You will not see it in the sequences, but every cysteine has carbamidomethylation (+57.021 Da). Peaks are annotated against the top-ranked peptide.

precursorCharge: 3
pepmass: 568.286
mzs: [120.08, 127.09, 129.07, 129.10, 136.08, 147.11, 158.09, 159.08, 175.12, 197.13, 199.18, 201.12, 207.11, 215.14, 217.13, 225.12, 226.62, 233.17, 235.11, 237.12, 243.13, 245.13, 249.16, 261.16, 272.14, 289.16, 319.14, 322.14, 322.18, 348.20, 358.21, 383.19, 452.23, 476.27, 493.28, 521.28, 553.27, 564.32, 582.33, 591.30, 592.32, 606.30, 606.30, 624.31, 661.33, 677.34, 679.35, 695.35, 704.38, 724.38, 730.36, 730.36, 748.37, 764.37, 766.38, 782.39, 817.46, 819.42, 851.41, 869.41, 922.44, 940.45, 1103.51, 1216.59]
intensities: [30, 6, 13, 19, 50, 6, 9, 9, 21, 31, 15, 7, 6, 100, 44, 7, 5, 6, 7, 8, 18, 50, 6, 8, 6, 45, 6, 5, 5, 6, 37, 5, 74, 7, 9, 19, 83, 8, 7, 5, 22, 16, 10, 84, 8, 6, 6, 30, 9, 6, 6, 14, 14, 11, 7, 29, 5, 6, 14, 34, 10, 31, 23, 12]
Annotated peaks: [(175.12, "y1"), (289.16, "y3"), (452.23, "y4"), (226.62, "y4++"), (553.27, "y5"), (624.31, "y6"), (695.35, "y7"), (782.39, "y8"), (869.41, "y9"), (940.45, "y10"), (1103.51, "y11"), (1216.59, "y12"), (243.13, "b2"), (158.09, "y1-NH3"), (272.14, "y3-NH3"), (606.30, "y6-H2O"), (677.34, "y7-H2O"), (764.37, "y8-H2O"), (851.41, "y9-H2O"), (922.44, "y10-H2O"), (225.12, "b2-H2O"), (322.18, "b3-H2O"), (582.33, "b5-H2O"), (215.14, "a2"), (159.08, "AS internal"), (207.11, "YA-CO internal"), (217.13, "PF-CO internal"), (233.17, "FL-CO internal"), (235.11, "YA internal"), (245.13, "PF internal"), (261.16, "FL internal"), (322.14, "YAS internal"), (348.20, "LYA internal"), (358.21, "IPF internal"), (521.28, "PFLY internal"), (592.32, "PFLYA internal"), (679.35, "PFLYAS internal"), (120.08, "immonium F"), (136.08, "immonium Y")]
Best hit: EIPFLYASSAATYGGR
Probability correct: 99%
Close rivals: none
Modified residues: none
Calculated monoisotopic mass: 1701.8362 Da
Explained intensity: 81%
Measured neutral mass: 1701.836 Da
Residues the ladder does not order: E1-I2, P3-F4

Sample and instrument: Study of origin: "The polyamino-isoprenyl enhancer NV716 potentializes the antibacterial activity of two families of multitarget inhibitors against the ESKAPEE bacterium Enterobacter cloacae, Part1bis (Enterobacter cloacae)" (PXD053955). Species of origin: Enterobacter cloacae. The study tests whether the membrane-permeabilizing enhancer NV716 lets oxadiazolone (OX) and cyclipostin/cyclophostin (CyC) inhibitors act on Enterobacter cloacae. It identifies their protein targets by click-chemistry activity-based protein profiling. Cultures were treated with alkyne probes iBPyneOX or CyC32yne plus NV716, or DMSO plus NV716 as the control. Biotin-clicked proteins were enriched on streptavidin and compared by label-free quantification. Experimental condition: strain: ATCC 23355; material: cell lysate; extract: streptavidin enrichment of click-labelled proteins. Proteins were subjected to digestion with trypsin. Measurements were performed with Q Exactive Plus as the instrument. Charge deconvolution was applied to those fragments whose charge was readable.